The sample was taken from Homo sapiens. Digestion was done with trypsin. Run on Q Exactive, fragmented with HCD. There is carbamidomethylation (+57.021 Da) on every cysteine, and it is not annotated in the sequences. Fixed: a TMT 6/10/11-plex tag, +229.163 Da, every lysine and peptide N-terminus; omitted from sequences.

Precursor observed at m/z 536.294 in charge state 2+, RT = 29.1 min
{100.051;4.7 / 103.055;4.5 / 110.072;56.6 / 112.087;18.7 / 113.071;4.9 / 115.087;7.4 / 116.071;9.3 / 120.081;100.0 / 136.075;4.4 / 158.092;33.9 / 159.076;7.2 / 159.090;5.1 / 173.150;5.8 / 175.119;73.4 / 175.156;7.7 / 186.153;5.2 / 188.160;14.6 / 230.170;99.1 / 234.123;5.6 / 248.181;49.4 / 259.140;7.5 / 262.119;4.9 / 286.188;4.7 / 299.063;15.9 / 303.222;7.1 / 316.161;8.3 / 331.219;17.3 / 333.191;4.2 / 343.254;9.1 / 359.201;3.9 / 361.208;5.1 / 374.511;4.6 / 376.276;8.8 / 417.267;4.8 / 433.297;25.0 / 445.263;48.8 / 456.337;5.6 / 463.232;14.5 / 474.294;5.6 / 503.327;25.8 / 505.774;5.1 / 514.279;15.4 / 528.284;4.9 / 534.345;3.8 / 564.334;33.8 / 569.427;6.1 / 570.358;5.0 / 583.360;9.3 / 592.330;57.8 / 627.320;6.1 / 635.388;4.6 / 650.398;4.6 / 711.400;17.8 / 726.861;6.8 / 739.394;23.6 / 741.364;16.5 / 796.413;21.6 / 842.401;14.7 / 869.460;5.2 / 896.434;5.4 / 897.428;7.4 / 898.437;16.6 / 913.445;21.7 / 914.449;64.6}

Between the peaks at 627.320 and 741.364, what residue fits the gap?
The residue matching the gap of 114.044 is asparagine (N), residue mass 114.043.

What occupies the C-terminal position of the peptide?
R = arginine.

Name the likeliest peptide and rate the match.
1) TNFFGTR, probability 98%

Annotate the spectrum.
mz,ion
120.081,immonium F
230.170,intact tag
175.119,y1+
592.330,b3+
445.263,b2+
158.092,y1-NH3+
564.334,a3+
739.394,b4+
796.413,b5+
112.087,immonium R-NH3
711.400,a4+
331.219,b1+
741.364,y6+
463.232,y4-NH3+
316.161,y3-NH3+
259.140,y2-NH3+
159.076,int GT
303.222,a1+
627.320,y5+
234.123,int NF-CO
262.119,int NF
417.267,a2+
333.191,y3+

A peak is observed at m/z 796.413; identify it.
Ion b5+ is the peak at m/z 796.413: the first 5 residues (TNFFG), charge 1+.